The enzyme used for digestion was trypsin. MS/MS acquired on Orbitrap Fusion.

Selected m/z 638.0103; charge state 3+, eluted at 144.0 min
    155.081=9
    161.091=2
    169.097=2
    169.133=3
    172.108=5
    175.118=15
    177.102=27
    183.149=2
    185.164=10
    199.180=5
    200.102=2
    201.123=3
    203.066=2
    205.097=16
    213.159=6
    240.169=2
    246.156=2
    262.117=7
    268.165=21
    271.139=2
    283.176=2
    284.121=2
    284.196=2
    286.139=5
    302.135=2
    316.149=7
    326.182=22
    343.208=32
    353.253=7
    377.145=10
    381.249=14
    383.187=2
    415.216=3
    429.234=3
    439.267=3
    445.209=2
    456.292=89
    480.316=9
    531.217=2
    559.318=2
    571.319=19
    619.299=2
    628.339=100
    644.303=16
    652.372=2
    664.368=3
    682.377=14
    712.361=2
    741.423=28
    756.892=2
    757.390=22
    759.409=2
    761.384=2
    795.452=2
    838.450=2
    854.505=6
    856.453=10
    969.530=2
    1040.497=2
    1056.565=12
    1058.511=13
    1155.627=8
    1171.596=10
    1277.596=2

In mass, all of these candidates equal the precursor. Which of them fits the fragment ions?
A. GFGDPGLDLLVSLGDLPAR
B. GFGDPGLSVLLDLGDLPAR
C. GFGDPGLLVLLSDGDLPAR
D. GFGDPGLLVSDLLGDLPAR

GFGDPGLLVSDLLGDLPAR, candidate D.

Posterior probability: 99%
Fragment annotation: 155.081 -> PG internal, 169.097 -> PA internal, 172.108 -> y3++, 175.118 -> y1, 177.102 -> a2, 185.164 -> LV-CO internal, 203.066 -> SD internal, 205.097 -> b2, 213.159 -> LV internal, 246.156 -> y2, 262.117 -> b3, 268.165 -> PGL internal, 284.121 -> VSD-H2O internal, 284.196 -> GLL internal, 286.139 -> LGD internal, 302.135 -> VSD internal, 316.149 -> SDL internal, 326.182 -> y3-NH3, 343.208 -> y3, 377.145 -> b4, 381.249 -> PGLL internal, 415.216 -> LVSD internal, 429.234 -> SDLL internal, 439.267 -> y4-NH3, 456.292 -> y4, 480.316 -> PGLLV internal, 531.217 -> b6, 571.319 -> y5, 628.339 -> y6, 644.303 -> b7, 741.423 -> y7, 757.390 -> b8, 838.450 -> b9-H2O, 854.505 -> y8, 856.453 -> b9, 969.530 -> y9, 1040.497 -> b11-H2O, 1056.565 -> y10, 1058.511 -> b11, 1155.627 -> y11, 1171.596 -> b12